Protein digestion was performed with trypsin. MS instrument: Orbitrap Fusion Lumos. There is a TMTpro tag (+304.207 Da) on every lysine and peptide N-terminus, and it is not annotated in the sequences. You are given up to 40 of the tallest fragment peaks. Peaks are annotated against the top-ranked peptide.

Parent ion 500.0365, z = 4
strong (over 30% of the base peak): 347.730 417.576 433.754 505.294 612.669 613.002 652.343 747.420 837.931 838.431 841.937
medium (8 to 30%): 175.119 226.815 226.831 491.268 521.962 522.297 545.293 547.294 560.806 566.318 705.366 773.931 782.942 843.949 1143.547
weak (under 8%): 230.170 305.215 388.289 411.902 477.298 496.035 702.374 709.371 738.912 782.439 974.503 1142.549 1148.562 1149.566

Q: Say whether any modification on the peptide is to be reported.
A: The answer is no.

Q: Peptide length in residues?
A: 12 residues long.

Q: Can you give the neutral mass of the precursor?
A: 1996.117 Da, found by subtracting 1.00728 from the m/z and multiplying the difference by 4.

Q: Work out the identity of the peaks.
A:
mz,ion
175.119,y1
305.215,cleaved tag
347.730,y3++
417.576,y8+++
433.754,y5++
477.298,a2
491.268,y6++
505.294,b2
521.962,y11+++
522.297,y11+++ isotope
560.806,y7-NH3++
566.318,b7++
652.343,b9++
747.420,b4
773.931,y11-NH3++
782.439,y11++
782.942,y11++ isotope

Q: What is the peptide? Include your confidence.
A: EALELRDGDKSR
Confidence: 0.99